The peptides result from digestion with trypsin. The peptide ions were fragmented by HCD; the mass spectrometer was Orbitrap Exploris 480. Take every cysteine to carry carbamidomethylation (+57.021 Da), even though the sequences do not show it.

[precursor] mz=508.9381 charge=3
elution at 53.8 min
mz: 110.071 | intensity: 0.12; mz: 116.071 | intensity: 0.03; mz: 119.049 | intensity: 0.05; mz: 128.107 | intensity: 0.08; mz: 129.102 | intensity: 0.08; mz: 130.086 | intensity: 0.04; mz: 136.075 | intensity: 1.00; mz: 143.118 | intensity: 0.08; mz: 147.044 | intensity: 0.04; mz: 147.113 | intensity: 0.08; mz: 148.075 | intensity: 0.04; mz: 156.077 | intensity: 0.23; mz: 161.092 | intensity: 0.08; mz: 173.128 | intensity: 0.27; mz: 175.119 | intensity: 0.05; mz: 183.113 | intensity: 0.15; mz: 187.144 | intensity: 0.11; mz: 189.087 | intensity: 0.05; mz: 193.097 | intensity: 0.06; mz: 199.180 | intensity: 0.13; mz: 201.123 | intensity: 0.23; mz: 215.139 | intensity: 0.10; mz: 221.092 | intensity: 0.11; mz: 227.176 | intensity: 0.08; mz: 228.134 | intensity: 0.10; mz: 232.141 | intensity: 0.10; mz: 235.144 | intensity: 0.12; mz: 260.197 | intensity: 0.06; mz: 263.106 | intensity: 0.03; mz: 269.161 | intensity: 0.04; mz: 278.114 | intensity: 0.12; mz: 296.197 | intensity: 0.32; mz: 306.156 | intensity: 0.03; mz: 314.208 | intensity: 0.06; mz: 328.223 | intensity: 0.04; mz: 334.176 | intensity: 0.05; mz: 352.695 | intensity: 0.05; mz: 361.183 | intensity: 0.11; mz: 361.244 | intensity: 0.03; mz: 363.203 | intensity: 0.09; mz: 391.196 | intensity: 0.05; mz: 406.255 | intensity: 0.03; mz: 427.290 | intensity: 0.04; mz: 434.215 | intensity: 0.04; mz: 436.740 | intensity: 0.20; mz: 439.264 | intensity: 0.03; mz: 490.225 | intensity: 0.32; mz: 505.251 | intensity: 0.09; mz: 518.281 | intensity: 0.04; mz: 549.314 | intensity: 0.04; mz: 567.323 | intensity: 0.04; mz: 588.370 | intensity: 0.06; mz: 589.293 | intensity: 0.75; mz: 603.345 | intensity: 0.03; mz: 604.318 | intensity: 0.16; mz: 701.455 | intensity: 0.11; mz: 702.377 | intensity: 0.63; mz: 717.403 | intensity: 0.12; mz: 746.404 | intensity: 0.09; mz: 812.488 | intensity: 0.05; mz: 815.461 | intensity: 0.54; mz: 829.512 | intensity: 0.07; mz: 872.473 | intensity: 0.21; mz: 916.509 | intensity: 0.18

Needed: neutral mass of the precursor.
Taking the proton mass 1.00728 off the m/z and then multiplying by 3 gives 1523.792 Da.

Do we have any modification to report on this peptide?
The answer is no.

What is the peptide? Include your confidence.
YGGIYVPAHQAVIH
Estimated confidence: 99%
Also possible: none close

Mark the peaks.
[(110.071, "immonium H"), (136.075, "immonium Y"), (156.077, "y1+"), (193.097, "a2+"), (221.092, "b2+"), (228.134, "internal-GGI"), (269.161, "y2+"), (278.114, "b3+"), (306.156, "internal-PAH"), (334.176, "internal-GIY"), (352.695, "y6++"), (363.203, "a4+"), (391.196, "b4+"), (434.215, "internal-PAHQ"), (436.740, "y8++"), (439.264, "y4+"), (505.251, "internal-PAHQA"), (567.323, "y5+"), (604.318, "internal-PAHQAV"), (872.473, "y8+")]

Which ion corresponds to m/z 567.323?
The m/z 567.323 peak is y5+, meaning the last 5 residues (QAVIH), charge 1+.